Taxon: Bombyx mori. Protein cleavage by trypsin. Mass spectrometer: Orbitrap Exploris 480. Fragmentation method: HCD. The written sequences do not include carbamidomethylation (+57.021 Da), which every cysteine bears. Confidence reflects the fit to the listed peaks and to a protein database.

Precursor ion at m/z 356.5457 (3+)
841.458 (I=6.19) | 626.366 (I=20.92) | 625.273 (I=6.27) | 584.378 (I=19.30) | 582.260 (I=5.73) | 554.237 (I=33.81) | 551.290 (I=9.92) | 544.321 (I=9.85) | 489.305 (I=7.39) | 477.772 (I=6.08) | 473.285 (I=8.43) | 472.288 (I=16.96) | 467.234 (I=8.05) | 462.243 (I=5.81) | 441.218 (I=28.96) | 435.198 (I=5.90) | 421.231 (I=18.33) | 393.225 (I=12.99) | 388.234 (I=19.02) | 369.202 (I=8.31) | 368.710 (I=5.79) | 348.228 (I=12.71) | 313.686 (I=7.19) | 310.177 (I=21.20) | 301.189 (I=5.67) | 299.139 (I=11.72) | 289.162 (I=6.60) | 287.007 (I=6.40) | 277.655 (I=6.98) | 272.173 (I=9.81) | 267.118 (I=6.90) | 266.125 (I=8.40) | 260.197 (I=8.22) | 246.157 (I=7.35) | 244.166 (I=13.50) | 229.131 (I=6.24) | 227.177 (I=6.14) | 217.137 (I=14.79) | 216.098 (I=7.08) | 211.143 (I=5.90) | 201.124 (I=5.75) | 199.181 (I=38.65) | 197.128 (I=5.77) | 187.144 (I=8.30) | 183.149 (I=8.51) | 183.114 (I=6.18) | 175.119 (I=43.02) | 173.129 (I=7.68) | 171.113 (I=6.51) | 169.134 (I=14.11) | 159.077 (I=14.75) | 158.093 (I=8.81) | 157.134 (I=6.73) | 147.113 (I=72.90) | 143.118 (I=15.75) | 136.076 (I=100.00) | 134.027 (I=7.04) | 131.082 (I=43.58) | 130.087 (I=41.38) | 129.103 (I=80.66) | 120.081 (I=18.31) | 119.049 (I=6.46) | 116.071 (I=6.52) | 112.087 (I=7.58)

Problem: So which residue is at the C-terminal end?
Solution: K, that is, lysine.

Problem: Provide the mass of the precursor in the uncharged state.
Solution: Taking the proton mass 1.00728 off the m/z and then multiplying by 3 gives 1066.615 Da.

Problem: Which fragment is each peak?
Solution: 147.113 y1 | 260.197 y2 | 489.305 y4 | 626.366 y5 | 313.686 y5^2 | 841.458 y7 | 421.231 y7^2 | 477.772 y8^2 | 227.177 b2 | 129.103 y1-H2O | 130.087 y1-NH3 | 368.710 y6-H2O^2 | 369.202 y6-NH3^2 | 199.181 a2

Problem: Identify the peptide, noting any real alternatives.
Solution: LLSQHQTIK
Confidence: 0.99
Runners-up: none

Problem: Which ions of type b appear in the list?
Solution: b2.

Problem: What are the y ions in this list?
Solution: y1, y2, y4, y5, y7 and y8.